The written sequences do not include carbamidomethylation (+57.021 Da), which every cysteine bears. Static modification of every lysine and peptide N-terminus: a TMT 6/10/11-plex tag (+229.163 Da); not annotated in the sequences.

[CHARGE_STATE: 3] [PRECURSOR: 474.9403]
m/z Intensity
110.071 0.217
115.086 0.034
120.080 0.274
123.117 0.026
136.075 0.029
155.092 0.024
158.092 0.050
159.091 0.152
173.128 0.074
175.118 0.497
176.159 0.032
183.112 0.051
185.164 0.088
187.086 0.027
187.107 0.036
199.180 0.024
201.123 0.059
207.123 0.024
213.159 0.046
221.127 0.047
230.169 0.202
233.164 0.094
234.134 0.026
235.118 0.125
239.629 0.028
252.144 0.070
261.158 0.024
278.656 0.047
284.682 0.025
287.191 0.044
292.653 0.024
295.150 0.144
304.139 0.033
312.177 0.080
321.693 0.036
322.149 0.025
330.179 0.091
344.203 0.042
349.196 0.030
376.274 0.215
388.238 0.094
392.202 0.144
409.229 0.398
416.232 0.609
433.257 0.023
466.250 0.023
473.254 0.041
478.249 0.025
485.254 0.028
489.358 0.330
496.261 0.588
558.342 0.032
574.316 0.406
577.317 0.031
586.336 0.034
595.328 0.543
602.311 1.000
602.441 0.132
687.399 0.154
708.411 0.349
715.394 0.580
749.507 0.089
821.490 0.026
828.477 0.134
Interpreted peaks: 175.118 -> y1 +R, 312.177 -> y2 +H, 409.229 -> y3 +P, 496.261 -> y4 +S, 595.328 -> y5 +V, 708.411 -> y6 +L, 821.490 -> y7 +I, 287.191 -> b1 +G, 416.232 -> b2 +E, 602.311 -> b3 +W, 715.394 -> b4 +I, 828.477 -> b5 +L, 158.092 -> y1-NH3, 295.150 -> y2-NH3, 392.202 -> y3-NH3, 478.249 -> y4-H2O, 239.629 -> y4-H2O++, 577.317 -> y5-H2O, 388.238 -> a2, 574.316 -> a3, 687.399 -> a4, 185.164 -> LV-CO internal, 187.107 -> VS internal, 207.123 -> PH-CO internal, 213.159 -> LV internal, 235.118 -> PH internal, 304.139 -> SPH-H2O internal, 322.149 -> SPH internal, 110.071 -> Imm-H, 159.091 -> Imm-W, 230.169 -> cleaved tag
Interpretation: GEWILVSPHR (very high, 99%)
Modified residues: only the fixed ones
Molecular formula: C63[13C]4H104N17[15N]O16
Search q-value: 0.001
Taxon: Nematostella vectensis
Observed mass: 1421.799 Da

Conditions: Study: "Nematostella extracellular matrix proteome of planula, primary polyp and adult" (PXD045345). The sample analysed here came from Nematostella vectensis. Sample details: material: decellularized mesoglea (extracellular matrix). For digestion, trypsin was used. The instrument was Q Exactive.